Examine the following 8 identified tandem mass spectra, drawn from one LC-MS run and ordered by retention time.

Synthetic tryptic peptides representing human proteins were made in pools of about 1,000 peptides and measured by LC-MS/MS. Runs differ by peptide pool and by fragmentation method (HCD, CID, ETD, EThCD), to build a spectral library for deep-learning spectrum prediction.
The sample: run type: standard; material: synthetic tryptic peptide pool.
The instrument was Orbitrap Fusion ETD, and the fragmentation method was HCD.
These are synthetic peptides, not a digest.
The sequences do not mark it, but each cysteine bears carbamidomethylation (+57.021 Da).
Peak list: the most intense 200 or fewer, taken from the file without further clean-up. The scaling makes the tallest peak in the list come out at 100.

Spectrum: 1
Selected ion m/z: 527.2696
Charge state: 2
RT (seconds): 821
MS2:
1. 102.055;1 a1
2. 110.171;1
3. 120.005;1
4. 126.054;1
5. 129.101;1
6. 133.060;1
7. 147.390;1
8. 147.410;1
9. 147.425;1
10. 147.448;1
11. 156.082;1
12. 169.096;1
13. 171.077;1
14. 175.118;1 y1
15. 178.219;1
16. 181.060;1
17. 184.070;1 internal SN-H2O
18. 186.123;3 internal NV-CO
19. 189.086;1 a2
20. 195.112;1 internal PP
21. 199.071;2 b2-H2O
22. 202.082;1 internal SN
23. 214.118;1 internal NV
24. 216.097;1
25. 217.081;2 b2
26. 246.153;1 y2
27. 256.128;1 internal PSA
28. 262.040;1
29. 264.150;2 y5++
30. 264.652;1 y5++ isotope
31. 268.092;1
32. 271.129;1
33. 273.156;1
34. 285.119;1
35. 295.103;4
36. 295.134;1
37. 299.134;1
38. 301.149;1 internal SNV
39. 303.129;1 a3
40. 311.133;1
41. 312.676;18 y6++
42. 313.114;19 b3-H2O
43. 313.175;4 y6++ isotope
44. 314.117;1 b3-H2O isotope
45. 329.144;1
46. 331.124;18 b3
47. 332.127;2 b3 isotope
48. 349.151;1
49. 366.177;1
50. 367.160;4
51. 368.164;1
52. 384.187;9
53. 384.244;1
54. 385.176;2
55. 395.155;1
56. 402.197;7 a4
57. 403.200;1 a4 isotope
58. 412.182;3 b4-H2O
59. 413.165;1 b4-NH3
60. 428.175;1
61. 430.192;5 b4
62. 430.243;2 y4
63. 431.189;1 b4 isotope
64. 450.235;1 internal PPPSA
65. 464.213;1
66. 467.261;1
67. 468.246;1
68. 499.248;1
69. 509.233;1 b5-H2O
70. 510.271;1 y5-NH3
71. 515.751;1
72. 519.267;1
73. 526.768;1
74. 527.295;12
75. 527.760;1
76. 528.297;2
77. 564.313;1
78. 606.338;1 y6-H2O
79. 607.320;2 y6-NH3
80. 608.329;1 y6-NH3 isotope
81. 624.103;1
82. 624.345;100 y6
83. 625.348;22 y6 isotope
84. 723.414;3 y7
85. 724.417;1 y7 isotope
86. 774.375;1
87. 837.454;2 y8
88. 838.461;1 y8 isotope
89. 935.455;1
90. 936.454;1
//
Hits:
  ESNVPPPSAR: confident, 99%
PTMs: none
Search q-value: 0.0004

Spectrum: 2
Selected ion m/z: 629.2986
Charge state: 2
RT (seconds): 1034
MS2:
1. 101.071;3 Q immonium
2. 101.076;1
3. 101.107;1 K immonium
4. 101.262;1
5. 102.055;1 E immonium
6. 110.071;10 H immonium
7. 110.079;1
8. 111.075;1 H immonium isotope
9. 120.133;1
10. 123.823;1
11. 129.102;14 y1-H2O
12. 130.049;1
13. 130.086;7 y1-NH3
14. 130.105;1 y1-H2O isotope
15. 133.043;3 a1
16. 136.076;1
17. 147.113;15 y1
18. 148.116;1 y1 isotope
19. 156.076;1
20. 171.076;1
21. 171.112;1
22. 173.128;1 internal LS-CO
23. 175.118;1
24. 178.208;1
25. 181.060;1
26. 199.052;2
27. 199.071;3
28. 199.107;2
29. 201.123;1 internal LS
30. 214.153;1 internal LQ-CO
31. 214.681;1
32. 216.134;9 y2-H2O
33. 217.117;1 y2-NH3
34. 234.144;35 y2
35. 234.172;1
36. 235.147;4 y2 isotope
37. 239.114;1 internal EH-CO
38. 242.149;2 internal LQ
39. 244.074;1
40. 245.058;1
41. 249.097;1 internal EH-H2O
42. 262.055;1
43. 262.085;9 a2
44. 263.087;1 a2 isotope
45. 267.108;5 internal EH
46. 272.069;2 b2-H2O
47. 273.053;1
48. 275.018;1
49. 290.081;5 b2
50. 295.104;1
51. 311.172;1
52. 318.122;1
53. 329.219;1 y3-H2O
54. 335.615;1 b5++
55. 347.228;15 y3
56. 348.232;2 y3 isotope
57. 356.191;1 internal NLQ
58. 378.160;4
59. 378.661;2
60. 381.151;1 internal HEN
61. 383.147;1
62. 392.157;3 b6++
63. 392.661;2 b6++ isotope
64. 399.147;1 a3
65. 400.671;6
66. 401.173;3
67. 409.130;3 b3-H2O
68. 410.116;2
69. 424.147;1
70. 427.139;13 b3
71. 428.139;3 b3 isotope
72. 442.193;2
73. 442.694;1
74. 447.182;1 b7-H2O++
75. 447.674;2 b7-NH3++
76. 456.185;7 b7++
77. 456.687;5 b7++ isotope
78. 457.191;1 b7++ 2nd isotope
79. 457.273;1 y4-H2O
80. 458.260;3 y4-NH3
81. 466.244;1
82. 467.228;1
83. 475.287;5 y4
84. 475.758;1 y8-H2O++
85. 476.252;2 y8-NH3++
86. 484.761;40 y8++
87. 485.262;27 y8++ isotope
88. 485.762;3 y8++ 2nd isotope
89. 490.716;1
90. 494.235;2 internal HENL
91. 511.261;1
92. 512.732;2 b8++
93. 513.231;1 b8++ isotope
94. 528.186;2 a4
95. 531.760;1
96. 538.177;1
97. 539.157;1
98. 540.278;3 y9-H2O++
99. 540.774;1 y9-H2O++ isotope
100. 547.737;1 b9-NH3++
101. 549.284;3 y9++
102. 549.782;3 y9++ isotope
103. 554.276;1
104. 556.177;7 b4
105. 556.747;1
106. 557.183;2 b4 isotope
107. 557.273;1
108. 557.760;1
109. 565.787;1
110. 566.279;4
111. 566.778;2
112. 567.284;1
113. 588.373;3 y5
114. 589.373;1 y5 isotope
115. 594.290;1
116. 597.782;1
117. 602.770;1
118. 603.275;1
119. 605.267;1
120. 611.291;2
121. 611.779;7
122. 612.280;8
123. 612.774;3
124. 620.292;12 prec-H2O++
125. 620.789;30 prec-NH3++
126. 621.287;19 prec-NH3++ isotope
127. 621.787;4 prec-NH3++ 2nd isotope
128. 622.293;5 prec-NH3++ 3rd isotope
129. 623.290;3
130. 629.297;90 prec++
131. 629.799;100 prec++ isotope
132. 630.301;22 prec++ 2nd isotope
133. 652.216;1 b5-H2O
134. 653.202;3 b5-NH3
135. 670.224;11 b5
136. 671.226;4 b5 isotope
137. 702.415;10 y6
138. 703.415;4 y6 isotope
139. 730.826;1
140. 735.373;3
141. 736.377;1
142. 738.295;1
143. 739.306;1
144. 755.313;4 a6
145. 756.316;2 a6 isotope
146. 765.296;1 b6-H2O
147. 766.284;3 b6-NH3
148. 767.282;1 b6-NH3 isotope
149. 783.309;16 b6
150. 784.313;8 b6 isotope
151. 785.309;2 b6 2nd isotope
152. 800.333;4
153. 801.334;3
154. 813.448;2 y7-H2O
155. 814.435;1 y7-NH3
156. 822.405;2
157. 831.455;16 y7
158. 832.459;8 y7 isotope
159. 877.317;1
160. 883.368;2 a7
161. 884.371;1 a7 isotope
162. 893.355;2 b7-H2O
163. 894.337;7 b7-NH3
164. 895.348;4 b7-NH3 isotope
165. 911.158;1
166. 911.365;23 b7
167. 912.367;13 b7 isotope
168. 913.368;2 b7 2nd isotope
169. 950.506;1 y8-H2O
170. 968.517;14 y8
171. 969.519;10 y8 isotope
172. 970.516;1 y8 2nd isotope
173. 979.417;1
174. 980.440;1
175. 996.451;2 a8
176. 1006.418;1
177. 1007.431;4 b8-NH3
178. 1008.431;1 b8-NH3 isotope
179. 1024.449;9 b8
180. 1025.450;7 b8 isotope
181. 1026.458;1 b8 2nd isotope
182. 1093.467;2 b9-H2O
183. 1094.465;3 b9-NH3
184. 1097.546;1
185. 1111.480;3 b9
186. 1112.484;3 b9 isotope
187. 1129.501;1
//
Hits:
  CEHENLQLSK: confident, 99%
PTMs: only the fixed ones
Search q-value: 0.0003

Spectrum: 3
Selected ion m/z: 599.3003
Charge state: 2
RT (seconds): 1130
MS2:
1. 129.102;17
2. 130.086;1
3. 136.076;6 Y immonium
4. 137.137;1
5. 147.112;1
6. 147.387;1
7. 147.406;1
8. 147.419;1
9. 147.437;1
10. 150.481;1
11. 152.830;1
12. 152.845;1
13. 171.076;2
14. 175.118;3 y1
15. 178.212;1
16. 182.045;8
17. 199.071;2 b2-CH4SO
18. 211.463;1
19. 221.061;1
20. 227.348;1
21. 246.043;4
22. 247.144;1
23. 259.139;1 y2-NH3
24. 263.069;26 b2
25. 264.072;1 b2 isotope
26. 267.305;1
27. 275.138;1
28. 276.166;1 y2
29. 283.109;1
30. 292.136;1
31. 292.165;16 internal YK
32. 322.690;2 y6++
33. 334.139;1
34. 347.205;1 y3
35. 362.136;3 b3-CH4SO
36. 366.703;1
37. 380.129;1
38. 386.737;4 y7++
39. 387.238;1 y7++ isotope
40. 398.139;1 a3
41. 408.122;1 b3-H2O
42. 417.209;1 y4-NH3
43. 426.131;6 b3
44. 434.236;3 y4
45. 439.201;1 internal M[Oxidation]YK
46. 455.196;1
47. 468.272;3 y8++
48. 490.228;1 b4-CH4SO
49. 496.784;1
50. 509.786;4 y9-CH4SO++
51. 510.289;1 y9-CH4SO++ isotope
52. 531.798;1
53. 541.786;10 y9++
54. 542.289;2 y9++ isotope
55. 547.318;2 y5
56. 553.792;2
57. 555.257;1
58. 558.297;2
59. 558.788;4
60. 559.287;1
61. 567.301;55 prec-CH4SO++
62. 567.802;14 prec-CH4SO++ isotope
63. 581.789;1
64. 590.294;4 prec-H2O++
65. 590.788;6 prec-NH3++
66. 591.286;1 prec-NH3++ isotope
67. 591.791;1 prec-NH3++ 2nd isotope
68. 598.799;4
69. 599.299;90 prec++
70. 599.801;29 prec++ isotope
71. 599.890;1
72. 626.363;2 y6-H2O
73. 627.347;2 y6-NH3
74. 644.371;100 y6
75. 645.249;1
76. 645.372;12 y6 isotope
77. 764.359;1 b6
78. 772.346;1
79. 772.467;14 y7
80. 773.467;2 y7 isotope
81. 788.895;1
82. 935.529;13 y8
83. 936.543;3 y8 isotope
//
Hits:
  DM[Oxidation]YKPLSATR: confident, 99%
PTMs: oxidation on M2
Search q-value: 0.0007

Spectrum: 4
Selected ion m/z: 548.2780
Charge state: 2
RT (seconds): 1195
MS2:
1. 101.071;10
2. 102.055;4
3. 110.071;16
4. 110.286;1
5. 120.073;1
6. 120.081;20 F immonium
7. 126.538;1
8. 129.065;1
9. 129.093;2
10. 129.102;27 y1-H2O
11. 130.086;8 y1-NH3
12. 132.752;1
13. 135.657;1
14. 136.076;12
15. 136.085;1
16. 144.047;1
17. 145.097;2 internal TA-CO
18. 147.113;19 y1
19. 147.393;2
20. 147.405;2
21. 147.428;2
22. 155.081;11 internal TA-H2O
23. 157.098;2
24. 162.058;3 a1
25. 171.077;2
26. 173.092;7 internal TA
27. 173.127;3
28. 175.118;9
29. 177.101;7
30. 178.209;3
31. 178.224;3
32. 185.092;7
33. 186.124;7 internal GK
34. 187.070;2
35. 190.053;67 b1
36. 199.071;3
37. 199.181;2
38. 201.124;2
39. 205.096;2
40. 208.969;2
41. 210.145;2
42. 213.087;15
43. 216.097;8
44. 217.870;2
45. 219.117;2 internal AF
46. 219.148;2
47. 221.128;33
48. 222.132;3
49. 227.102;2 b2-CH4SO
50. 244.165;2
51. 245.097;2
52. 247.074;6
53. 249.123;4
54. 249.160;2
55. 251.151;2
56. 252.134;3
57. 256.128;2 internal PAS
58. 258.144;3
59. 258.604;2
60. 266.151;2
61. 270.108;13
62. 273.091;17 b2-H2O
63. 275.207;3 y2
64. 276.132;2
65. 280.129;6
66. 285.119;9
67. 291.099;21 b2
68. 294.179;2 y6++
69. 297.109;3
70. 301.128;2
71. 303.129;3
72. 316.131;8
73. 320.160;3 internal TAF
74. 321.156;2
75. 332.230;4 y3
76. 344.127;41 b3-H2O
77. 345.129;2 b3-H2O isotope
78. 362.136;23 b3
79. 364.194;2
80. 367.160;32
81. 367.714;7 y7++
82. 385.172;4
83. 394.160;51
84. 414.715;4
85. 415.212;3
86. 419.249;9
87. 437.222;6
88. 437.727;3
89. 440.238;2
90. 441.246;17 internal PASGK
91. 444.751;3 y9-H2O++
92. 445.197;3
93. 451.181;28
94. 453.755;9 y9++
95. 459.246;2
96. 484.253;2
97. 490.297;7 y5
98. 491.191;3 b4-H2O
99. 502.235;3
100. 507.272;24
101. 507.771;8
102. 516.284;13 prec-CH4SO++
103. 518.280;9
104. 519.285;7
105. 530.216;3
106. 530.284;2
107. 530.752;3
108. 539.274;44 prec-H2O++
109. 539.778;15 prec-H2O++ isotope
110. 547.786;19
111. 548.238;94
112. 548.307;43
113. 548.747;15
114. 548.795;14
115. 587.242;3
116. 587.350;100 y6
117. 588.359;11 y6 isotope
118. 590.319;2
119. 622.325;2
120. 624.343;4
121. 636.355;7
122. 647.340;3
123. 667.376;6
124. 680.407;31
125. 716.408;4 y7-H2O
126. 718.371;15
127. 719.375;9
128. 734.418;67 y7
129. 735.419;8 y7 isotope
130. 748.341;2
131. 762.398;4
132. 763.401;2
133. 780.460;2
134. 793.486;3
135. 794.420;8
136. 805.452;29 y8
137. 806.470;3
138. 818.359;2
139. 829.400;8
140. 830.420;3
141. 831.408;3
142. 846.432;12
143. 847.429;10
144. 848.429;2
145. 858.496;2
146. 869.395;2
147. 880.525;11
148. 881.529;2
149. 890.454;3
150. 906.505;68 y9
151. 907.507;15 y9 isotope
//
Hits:
  [Acetyl]-M[Oxidation]TAFPASGKK: confident, 99%
PTMs: acetylation on the N-terminus and oxidation on M1
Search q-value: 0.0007
Apparently also in the isolation window: TNSLPLHSVK [z=2] - b2 216.097, b3 303.129, y6 680.407, b7 763.401, y7 793.486, y8 880.525

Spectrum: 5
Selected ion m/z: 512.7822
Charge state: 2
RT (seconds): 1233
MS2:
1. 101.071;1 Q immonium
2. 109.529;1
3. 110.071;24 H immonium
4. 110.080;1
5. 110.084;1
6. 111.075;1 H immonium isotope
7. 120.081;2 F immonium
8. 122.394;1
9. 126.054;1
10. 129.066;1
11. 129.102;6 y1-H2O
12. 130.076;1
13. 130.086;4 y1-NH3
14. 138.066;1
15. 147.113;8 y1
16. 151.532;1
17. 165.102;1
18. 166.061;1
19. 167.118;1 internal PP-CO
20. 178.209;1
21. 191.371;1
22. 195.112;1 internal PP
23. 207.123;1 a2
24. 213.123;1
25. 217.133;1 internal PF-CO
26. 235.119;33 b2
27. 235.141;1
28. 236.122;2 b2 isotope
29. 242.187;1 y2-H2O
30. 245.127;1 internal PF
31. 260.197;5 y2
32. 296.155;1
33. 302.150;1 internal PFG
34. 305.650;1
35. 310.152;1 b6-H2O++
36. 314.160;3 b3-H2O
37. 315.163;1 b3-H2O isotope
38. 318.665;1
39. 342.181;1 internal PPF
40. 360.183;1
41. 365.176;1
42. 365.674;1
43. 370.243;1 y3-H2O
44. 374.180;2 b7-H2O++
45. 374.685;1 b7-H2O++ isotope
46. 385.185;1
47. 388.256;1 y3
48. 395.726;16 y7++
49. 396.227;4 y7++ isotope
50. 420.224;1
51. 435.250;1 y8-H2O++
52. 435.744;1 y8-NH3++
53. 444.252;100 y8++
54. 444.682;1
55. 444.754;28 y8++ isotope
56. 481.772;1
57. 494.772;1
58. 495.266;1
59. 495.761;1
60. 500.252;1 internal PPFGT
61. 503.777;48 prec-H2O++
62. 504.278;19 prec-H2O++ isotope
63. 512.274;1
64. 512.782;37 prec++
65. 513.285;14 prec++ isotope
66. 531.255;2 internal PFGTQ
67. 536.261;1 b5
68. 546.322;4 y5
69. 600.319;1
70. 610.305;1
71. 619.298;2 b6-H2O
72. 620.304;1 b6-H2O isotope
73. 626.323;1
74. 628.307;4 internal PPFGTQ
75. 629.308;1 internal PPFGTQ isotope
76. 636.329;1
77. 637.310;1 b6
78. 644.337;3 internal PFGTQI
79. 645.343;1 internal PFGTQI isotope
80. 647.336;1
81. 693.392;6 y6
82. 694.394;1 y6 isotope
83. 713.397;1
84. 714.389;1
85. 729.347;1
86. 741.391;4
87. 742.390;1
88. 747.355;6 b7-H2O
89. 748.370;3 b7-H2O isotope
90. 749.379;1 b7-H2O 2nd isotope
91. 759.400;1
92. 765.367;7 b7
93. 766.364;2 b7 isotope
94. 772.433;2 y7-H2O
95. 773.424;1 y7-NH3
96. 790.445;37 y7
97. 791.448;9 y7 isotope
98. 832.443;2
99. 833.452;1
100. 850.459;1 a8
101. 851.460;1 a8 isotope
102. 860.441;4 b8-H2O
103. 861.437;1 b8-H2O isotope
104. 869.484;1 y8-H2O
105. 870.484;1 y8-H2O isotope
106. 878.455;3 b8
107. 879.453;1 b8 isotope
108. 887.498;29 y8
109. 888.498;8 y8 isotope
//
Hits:
  HPPFGTQIK: confident, 99%
PTMs: none
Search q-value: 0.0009

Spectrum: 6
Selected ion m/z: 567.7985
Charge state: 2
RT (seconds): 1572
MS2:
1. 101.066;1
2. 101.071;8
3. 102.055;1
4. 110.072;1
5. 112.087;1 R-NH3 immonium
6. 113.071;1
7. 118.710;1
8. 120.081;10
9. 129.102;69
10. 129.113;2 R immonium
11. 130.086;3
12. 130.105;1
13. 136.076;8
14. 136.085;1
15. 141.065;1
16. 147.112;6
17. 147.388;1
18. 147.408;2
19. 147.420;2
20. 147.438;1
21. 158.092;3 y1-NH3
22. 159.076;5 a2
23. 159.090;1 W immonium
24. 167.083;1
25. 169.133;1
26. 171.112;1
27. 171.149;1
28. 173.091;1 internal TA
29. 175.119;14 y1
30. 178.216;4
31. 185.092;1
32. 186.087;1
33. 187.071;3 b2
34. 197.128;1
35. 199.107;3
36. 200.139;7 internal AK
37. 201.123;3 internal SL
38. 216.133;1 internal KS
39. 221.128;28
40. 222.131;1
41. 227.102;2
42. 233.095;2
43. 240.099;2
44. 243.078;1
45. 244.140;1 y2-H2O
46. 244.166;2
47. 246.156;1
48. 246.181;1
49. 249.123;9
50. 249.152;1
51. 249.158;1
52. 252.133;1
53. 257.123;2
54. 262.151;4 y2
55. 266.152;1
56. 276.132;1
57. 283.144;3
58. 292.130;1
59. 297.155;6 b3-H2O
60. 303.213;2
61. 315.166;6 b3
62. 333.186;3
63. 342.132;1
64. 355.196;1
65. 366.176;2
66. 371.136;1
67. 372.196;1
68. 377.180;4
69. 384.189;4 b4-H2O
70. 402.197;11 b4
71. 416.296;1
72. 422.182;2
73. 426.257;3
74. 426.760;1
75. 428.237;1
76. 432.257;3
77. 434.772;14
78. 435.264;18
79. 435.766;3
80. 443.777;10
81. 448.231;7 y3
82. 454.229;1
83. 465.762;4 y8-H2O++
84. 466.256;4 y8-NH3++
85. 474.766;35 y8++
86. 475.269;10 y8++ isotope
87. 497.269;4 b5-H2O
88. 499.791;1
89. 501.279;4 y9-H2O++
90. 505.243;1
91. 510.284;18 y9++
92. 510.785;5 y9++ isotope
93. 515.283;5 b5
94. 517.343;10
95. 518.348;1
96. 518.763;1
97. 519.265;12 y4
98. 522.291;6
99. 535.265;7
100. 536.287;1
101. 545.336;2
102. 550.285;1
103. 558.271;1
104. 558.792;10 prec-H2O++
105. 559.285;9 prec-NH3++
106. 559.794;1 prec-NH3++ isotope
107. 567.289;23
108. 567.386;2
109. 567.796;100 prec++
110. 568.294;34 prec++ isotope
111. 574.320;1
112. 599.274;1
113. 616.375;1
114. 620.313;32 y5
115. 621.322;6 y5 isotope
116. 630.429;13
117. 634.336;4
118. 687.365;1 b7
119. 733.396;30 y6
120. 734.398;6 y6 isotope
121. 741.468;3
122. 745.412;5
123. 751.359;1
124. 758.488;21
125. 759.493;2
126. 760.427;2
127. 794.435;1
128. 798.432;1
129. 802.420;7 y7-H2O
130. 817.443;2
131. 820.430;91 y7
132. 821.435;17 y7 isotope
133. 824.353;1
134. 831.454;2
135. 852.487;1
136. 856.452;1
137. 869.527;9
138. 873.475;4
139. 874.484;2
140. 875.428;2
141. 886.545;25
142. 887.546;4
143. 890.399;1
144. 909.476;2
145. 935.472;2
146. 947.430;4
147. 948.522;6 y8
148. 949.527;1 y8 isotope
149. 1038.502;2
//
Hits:
  DAKSLTAWSR: confident, 99%
PTMs: none
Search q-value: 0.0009
Apparently also in the isolation window: EMQEALVSAR [z=2] - y2 246.156, y3 333.186, y4 432.257, y5 545.336, y6 616.375, y7 745.412, y8 873.475

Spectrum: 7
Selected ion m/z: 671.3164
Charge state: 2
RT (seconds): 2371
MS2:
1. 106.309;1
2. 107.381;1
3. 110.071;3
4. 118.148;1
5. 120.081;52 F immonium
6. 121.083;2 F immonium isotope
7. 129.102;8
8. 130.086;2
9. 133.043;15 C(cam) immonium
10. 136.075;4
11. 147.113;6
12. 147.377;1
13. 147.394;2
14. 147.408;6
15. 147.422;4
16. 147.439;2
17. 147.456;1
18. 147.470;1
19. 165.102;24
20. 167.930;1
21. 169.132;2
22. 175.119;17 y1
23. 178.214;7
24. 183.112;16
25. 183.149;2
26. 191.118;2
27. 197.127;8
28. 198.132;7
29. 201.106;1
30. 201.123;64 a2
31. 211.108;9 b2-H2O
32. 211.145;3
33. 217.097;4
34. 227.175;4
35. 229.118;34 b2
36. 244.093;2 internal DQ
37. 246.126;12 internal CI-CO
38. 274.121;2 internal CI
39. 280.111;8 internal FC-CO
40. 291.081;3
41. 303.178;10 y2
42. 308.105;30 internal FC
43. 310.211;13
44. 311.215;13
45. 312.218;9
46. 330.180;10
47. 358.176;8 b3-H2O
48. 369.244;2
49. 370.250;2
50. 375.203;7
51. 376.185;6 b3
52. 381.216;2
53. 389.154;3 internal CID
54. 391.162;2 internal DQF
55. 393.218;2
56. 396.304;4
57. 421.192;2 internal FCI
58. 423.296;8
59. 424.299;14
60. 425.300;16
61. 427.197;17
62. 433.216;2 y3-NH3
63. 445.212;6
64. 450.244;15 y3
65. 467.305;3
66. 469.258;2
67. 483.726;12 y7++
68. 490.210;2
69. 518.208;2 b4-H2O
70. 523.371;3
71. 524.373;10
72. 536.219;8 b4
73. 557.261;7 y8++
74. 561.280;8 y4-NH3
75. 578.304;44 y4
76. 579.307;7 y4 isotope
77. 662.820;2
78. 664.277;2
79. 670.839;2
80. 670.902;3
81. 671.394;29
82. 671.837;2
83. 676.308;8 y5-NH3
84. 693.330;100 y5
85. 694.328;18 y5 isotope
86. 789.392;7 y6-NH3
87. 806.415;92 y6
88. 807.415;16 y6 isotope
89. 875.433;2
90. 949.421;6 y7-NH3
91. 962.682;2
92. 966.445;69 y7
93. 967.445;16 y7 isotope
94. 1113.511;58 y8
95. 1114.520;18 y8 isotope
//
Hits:
  EVFCIDQFQR: confident, 99%
PTMs: only the fixed ones
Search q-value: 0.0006

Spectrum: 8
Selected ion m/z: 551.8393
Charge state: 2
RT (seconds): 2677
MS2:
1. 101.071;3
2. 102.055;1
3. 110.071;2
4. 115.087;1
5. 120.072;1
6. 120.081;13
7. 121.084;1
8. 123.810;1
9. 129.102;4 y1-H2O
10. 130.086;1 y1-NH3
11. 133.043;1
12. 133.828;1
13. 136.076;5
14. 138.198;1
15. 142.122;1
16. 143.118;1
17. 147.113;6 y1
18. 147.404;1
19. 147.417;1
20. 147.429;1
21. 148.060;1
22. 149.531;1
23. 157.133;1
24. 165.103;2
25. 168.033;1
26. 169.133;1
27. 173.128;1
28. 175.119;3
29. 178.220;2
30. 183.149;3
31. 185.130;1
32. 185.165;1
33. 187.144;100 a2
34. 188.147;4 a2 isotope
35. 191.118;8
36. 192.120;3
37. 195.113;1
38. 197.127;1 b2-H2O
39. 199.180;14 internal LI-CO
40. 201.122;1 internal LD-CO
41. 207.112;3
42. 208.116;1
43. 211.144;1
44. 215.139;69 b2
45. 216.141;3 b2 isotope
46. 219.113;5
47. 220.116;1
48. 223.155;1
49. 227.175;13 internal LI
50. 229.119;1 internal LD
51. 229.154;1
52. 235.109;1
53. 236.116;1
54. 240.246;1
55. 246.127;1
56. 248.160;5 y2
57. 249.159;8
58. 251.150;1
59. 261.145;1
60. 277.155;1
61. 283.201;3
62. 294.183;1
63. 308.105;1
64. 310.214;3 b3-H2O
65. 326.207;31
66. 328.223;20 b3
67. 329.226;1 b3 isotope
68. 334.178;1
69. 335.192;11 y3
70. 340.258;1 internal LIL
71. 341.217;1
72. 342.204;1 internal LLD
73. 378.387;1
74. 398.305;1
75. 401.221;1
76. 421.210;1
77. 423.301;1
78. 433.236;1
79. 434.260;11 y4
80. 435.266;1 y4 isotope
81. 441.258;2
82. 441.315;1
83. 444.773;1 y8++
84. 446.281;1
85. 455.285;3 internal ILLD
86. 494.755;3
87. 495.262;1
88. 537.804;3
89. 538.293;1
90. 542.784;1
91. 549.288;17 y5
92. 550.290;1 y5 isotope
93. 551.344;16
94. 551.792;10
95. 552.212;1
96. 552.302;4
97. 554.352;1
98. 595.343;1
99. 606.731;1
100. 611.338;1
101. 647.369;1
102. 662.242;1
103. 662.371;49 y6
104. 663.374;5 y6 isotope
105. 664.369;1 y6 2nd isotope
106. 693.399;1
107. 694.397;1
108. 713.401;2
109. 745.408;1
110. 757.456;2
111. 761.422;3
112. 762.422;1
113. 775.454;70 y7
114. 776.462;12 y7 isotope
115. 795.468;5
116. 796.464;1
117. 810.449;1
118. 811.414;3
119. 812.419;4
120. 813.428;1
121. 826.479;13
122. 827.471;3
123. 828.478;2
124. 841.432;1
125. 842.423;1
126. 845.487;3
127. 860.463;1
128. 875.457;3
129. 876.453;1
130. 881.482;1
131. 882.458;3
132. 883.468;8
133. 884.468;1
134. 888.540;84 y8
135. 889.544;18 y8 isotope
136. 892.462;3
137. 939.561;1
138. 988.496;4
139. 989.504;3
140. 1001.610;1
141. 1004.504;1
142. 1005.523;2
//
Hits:
  TLILLDVSTK: confident, 99%
PTMs: none
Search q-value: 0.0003